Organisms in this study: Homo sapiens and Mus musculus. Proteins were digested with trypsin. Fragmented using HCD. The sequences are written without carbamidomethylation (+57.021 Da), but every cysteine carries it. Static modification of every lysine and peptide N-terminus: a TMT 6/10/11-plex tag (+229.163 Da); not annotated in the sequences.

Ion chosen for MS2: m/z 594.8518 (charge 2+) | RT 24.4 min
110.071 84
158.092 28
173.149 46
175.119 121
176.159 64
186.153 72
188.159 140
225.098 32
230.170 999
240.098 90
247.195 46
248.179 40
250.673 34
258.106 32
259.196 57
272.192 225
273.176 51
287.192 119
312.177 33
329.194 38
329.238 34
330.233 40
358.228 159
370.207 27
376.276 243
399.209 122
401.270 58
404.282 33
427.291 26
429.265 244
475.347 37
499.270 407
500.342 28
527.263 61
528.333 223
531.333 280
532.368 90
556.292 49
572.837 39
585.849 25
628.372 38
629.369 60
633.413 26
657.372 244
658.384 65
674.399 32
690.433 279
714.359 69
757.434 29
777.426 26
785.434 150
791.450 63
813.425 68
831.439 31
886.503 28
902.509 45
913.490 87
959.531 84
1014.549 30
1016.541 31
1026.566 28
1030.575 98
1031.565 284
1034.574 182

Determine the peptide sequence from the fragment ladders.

For the precursor at m/z 594.8518 in charge state 2+, the neutral mass is 1187.689 Da.

y series, C-terminal residue first, counted from water plus a proton (19.018):
y1 376.276: +357.258 = K(+229.16)
y2 475.347: +99.071 = V
y3 532.368: +57.021 = G
y4 633.413: +101.045 = T
y5 690.433: +57.020 = G
y7 902.509: +212.076 = a gap (could be D + P, in either order)
Last y ion to whole peptide (MH+): 286.19 = G with the terminal +229.16

The b series is read from the N-terminus and starts from a proton (1.007):
b1 287.192: +286.185 = G with the terminal +229.16
b3 499.270: +212.078 = a gap (could be D + P, in either order)
b4 556.292: +57.022 = G
b6 714.359: +158.067 = a gap (could be A + S, or G + T, in either order)
b7 813.425: +99.066 = V
From: last b ion; to: whole peptide (MH+ - H2O); difference: 357.26 = K(+229.16)

Together the steps give G<gap 212.078>GTGVK, with each open stretch written as its mass.

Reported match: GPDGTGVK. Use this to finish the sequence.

212.078: PD, 212.080 by calculation
The whole peptide comes to 1187.692 Da, against 1187.689 measured.

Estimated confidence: 0.99
Annotation: intact tag (230.170) | a1 (259.196) | b1 (287.192) | y1 (376.276) | y2 (475.347) | b3 (499.270) | y3 (532.368) | b4 (556.292) | precursor-H2O^2 (585.849) | y4 (633.413) | y5 (690.433) | b6 (714.359) | a7 (785.434) | b7 (813.425) | y7 (902.509)